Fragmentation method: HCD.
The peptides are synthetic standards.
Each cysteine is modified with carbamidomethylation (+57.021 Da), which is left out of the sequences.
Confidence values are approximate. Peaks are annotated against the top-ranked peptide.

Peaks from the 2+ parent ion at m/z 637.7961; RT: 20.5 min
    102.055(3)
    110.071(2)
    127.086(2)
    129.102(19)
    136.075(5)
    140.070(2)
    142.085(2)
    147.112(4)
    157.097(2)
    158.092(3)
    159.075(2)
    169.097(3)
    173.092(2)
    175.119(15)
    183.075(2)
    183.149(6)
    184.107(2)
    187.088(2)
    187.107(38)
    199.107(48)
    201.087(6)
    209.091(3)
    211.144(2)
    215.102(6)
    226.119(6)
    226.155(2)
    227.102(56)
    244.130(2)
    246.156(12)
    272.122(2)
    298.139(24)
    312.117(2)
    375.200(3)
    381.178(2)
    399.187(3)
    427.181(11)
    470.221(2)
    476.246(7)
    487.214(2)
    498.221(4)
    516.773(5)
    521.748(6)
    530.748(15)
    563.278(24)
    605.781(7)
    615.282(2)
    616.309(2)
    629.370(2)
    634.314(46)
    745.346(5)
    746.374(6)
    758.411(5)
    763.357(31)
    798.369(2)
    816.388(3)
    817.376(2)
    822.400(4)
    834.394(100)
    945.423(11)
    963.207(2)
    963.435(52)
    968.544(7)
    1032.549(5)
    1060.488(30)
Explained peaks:
  102.055 imm. E
  158.092 y1-NH3
  159.075 int. AS
  173.092 int. EA-CO
  175.119 y1
  183.075 int. EA-H2O
  187.107 a2
  199.107 int. PE-CO
  201.087 int. EA
  209.091 int. PE-H2O
  215.102 b2
  227.102 int. PE
  246.156 y2
  272.122 int. AEA
  298.139 int. PEA
  375.200 y3
  427.181 int. PEAE
  476.246 y4
  498.221 int. PEAEA
  521.748 y10-H2O++
  530.748 y10++
  563.278 y5
  616.309 y6-H2O
  634.314 y6
  745.346 y7-H2O
  763.357 y7
  816.388 y8-H2O
  817.376 y8-NH3
  834.394 y8
  945.423 y9-H2O
  963.435 y9
  1060.488 y10
Possible identities:
- DVPEAEASTEAR [0.99]
Modified residues: none
Molecular formula: C51H83N15O23
Share of listed intensity explained: 83%
Bond coverage: 10 of 11
Measured neutral mass: 1273.578 Da